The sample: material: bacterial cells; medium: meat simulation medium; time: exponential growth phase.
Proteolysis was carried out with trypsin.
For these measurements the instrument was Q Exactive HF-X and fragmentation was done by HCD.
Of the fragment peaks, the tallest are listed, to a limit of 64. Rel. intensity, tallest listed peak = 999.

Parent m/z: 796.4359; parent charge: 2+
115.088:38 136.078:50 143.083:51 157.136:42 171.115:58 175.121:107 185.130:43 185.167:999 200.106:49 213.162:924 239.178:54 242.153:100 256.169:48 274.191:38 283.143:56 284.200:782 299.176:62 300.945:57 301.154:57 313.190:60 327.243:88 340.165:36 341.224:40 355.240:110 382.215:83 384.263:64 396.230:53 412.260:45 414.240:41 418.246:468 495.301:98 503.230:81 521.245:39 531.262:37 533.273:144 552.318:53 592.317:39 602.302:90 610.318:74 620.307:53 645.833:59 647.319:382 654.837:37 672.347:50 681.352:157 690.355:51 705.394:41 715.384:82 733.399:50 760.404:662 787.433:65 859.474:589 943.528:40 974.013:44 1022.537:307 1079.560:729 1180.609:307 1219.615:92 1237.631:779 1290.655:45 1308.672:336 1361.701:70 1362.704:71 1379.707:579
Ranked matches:
1. IVAAGTGYVLNDGSVR, 99%
Calculated mass: 1590.8366 Da | Share of listed intensity explained: 90% | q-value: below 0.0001 | Precursor neutral mass: 1590.857 Da
What each peak is:
115.088 38 internal AA-CO
136.078 50 immonium Y
143.083 51 internal AA
157.136 42 ?
171.115 58 internal VA
175.121 107 y1
185.130 43 ?
185.167 999 a2
200.106 49 internal AAG
213.162 924 b2
239.178 54 ?
242.153 100 internal VAA
256.169 48 ?
274.191 38 y2
283.143 56 ?
284.200 782 b3
299.176 62 internal VAAG
300.945 57 ?
301.154 57 internal AAGT
313.190 60 ?
327.243 88 a4
340.165 36 ?
341.224 40 ?
355.240 110 b4
382.215 83 ?
384.263 64 a5
396.230 53 ?
412.260 45 b5
414.240 41 ?
418.246 468 y4
495.301 98 b6-H2O
503.230 81 ?
521.245 39 ?
531.262 37 ?
533.273 144 y5
552.318 53 b7-H2O
592.317 39 ?
602.302 90 ?
610.318 74 y12-H2O^2
620.307 53 ?
645.833 59 y13-H2O^2
647.319 382 y6
654.837 37 y13^2
672.347 50 ?
681.352 157 y14-H2O^2
690.355 51 y14^2
705.394 41 ?
715.384 82 b8-H2O
733.399 50 b8
760.404 662 y7
787.433 65 precursor-H2O^2
859.474 589 y8
943.528 40 ?
974.013 44 ?
1022.537 307 y9
1079.560 729 y10
1180.609 307 y11
1219.615 92 y12-H2O
1237.631 779 y12
1290.655 45 y13-H2O
1308.672 336 y13
1361.701 70 y14-H2O
1362.704 71 y14-H2O 13C
1379.707 579 y14